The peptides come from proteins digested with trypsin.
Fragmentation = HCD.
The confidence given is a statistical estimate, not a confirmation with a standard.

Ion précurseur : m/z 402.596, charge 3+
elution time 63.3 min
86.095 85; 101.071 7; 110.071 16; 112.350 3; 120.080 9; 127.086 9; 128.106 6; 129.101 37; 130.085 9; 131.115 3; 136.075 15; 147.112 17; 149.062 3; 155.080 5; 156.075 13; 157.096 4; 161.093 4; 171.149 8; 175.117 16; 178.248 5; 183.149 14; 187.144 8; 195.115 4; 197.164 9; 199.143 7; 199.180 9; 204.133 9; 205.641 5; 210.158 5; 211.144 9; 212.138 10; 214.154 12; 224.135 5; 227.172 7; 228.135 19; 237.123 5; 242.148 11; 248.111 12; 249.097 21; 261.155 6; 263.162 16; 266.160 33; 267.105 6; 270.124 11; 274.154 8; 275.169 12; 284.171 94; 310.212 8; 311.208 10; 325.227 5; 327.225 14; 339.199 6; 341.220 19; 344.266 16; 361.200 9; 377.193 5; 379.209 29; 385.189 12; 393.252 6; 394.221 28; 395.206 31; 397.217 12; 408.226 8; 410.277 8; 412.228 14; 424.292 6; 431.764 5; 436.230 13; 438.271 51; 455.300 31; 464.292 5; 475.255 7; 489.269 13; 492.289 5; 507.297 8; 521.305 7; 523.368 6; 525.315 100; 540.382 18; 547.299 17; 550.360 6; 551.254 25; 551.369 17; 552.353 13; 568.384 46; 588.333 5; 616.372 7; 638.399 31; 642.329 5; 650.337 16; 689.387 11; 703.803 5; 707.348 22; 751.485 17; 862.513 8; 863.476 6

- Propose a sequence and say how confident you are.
  KVVQLILQHK [99%]

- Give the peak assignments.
  y4: 525.32
y2: 284.17
imm L/I: 86.10
b4-NH3: 438.27
b5: 568.38
y1-H2O: 129.10
y2-H2O: 266.16
b4: 455.30
y3-NH3: 395.21
y5: 638.40
int(LQH): 379.21
y3-H2O: 394.22
int(VQL): 341.22
int(VQ): 228.14
y6: 751.49
y1: 147.11
imm H: 110.07
y4++: 263.16
y3: 412.23
int(QL-CO): 214.15
int(QL): 242.15
b2-NH3: 211.14
y1-NH3: 130.09
int(VV-CO): 171.15
y7-NH3: 862.51
b3-NH3: 310.21
imm Q: 101.07
int(VV): 199.14
b2-H2O: 210.16
y7-NH3++: 431.76

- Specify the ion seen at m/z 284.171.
  Ion: y2. m/z: 284.171. Corresponds to the last 2 residues (HK), charge 1+.

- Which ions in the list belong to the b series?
  b4 and b5.

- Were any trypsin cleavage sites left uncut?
  Missed after K1; count 1.

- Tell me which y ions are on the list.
  y1, y2, y3, y4, y5 and y6.